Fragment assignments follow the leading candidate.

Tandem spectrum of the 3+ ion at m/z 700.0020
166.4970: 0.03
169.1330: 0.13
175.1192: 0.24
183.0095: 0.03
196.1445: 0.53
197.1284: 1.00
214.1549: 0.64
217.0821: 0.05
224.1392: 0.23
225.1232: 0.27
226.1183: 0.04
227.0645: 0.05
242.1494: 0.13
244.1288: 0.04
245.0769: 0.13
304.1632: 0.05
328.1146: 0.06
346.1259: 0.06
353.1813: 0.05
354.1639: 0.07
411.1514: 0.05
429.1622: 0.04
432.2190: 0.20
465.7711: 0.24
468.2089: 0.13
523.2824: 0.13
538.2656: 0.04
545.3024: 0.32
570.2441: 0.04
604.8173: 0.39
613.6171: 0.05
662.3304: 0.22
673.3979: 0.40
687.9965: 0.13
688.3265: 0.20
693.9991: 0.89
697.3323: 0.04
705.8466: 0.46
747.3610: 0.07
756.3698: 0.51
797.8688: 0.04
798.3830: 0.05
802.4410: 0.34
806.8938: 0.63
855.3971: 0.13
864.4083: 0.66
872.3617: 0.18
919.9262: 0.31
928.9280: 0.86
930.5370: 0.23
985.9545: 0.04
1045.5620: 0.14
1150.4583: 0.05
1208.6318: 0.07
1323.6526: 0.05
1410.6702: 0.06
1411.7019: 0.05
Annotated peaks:
y1	175.1192
y2	304.1632
y3	432.2190
y4	545.3024
y5	673.3979
y6	802.4410
y7	930.5370
y7^2+	465.7711
y8	1045.5620
y8^2+	523.2824
y9	1208.6318
y9^2+	604.8173
y10	1323.6526
y10^2+	662.3304
y11^2+	705.8466
y12^2+	756.3698
y13^2+	806.8938
y14^2+	864.4083
y15^2+	928.9280
b2	242.1494
y11-NH3^2+	697.3323
y12-H2O^2+	747.3610
y13-NH3^2+	798.3830
y14-H2O^2+	855.3971
y15-H2O^2+	919.9262
b2-H2O	224.1392
b2-NH3	225.1232
b3-H2O	353.1813
b3-NH3	354.1639
b4-H2O	468.2089
b5-NH3	570.2441
b8-H2O	872.3617
b10-H2O	1150.4583
a2	214.1549
p-H2O^3+	693.9991
int DT	217.0821
int ED-H2O	227.0645
int DK	244.1288
int ED	245.0769
int EDT-H2O	328.1146
int EDT	346.1259
Sequence: QIEDTTSDYDKEKLQER (almost certain, 99%)
Modifications: none
Calculated monoisotopic mass: 2096.9862 Da
Error: -1.0 ppm
Explained intensity: 80%
Bond coverage: 15 of 16
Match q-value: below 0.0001
Species: Caulobacter vibrioides
Measured neutral mass: 2096.984 Da
Residues the ladder does not order: Q1-I2

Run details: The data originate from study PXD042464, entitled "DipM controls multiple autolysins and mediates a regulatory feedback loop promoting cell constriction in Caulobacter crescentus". Biological source: Caulobacter vibrioides. Experimental condition: strain: NA1000 derivative; material: cells; extract: anti-FLAG co-immunoprecipitation after formaldehyde crosslinking. Enzyme used for proteolysis: trypsin. The instrument in this experiment was Q Exactive Plus; ions were fragmented by HCD.